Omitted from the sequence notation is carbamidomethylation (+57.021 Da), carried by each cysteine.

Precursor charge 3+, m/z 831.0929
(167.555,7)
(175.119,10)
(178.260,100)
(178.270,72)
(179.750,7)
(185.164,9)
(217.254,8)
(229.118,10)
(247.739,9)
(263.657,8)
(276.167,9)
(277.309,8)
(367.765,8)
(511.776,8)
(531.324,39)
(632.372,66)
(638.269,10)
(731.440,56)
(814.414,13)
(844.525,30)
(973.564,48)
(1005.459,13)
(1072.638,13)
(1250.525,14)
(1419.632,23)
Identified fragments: 175.119: y1 | 229.118: LD internal | 276.167: y2 | 531.324: y5 | 632.372: y6 | 731.440: y7 | 844.525: y8 | 973.564: y9 | 1005.459: b9 | 1072.638: y10 | 1419.632: b13
Rank 1: AVCGFHLGYLDGEVELVTGVVTR
Conf.: fairly high
Modified residues: only the fixed ones
Calculated monoisotopic mass: 2490.2577 Da
Precursor mass error: -0.3 ppm
Bonds covered: 9 of 22
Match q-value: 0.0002
Protein: Synaptic vesicle membrane protein VAT-1 homolog (VAT1, A0A096P5X1)
Protein positions: 330-352

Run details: Putamen and entorhinal cortex patches lysed in RIPA; 5 µg protein short SDS-PAGE, in-gel trypsin digestion, peptide extraction; label-free LC-MS/MS on Orbitrap Fusion Lumos. Sample details: organism: Papio (baboon). Peptides were produced with trypsin as the protease. Acquisition details: instrument Orbitrap Fusion Lumos, fragmentation HCD.